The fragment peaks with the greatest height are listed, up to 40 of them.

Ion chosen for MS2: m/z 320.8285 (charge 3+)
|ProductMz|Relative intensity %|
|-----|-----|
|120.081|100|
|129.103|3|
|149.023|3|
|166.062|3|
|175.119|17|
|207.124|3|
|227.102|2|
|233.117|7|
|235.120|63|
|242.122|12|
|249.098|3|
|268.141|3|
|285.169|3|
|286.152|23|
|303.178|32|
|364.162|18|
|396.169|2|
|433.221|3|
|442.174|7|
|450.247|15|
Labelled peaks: 175.119: y1 +R | 303.178: y2 +Q | 450.247: y3 +F | 235.120: b2 +PH | 364.162: b3 +E | 285.169: y2-H2O | 286.152: y2-NH3 | 433.221: y3-NH3 | 207.124: a2 | 120.081: imm. F
Best candidate: PHEFFQR
Reliability: near certain
Next best: n/a
Chemical formula: C45H61N13O11; Calculated monoisotopic mass: 959.4613 Da; Intensity explained: 86%; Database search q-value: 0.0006; Source protein: Chaperone protein DnaJ (dnaJ, Q57AD6); Protein positions: 256-262; Neutral mass: 959.464 Da; Stretches of unproven order: P1-H2

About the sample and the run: Taxonomy: Brucella abortus. The sample: strain: 104-M; material: cells. Protease used: trypsin. Run on Q Exactive.